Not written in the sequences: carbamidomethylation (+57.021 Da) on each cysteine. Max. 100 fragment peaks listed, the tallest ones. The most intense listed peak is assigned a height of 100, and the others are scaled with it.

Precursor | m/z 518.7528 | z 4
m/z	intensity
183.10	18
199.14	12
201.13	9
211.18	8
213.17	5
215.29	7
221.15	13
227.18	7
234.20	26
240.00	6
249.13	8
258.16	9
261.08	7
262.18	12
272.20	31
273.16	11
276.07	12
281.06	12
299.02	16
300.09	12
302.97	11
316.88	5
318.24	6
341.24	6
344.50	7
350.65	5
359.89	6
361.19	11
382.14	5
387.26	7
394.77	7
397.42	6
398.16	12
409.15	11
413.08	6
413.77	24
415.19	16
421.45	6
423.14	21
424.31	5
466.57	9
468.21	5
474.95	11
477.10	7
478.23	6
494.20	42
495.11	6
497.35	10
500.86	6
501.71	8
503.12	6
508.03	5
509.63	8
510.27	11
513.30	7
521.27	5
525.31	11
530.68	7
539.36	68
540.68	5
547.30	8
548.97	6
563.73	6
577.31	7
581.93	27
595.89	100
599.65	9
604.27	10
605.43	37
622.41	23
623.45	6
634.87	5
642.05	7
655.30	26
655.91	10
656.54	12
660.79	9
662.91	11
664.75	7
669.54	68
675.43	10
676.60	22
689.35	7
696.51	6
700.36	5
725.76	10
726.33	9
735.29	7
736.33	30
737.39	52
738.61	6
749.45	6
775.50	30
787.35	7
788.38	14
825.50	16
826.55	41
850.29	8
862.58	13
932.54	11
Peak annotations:
* 276.07 = y2 +EK
* 423.14 = y3 +F
* 494.20 = y4 +A
* 735.29 = y6 +LQ
* 788.38 = y13++
* 261.08 = b2 +ME
* 398.16 = b3 +H
* 497.35 = b4 +V
* 474.95 = b8++
* 539.36 = b9++ +E
* 595.89 = b10++ +L
* 669.54 = b11++ +F
* 725.76 = b12++ +L
* 825.50 = b14++ +QA
* 258.16 = y2-H2O
* 604.27 = y5-H2O
* 622.41 = y5 or y10-H2O++
* 424.31 = y3 iso1
* 495.11 = y4 iso1
Top candidate: MEHVQADHELFLQAFEK
Probability: 0.99
Could also be: nothing close
Calculated mass: 2070.9833 Da
Mass error: -0.6 ppm
Share of listed intensity explained: 33%
Backbone bonds with an ion: 11 of 16
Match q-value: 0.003
Protein: Polycomb protein Suz12 (Suz12, Q80U70)
Location: 78-94
Species: Mus musculus
Neutral mass: 2070.982 Da

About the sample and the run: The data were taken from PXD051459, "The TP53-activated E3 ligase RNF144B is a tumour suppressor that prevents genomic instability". The material is from Mus musculus. Recorded for this sample: material: oncogene-expressing (E1A, HRas G12V) mouse embryonic fibroblasts; genotype: control shRNA (Renilla); medium: DMEM with 10% FBS. Digested with trypsin. MS instrument: Orbitrap Eclipse | fragmentation: HCD. MS2 resolution: low (0.5 m/z tolerance).